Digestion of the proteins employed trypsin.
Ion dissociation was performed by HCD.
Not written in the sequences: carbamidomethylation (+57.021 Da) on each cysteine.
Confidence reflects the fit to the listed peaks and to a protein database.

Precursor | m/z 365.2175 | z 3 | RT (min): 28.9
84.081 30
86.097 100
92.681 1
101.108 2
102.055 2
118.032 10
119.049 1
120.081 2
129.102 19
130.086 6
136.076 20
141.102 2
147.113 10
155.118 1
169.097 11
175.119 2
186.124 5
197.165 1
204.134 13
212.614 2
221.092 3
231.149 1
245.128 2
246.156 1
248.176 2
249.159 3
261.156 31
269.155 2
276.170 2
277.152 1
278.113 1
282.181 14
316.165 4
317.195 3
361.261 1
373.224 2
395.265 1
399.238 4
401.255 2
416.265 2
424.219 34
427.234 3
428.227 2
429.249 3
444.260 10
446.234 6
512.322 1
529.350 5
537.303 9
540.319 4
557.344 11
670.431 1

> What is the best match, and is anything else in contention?
KFPAIIYGGK
P(correct): 99%
Other candidates: n/a

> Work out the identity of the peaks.
147.113  y(1)+
204.134  y(2)+
261.156  y(3)+
424.219  y(4)+
212.614  y(4)++
537.303  y(5)+
269.155  y(5)++
276.170  b(2)+
373.224  b(3)+
444.260  b(4)+
557.344  b(5)+
670.431  b(6)+
129.102  y(1)-H2O+
130.086  y(1)-NH3+
186.124  y(2)-H2O+
427.234  b(4)-NH3+
540.319  b(5)-NH3+
101.108  a(1)+
248.176  a(2)+
416.265  a(4)+
529.350  a(5)+
141.102  internal PA-CO
169.097  internal PA
221.092  internal YG
245.128  internal FP
249.159  internal IY-CO
277.152  internal IY
278.113  internal YGG
282.181  internal PAI
316.165  internal FPA
395.265  internal PAII
429.249  internal FPAI
84.081  Imm-K-NH3
86.097  Imm-L/I
120.081  Imm-F
136.076  Imm-Y

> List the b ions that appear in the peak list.
b2, b3, b4, b5 and b6.

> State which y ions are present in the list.
y1, y2, y3, y4 and y5.

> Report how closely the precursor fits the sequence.
m/z (calc) = 365.2183; error = -2.3 ppm.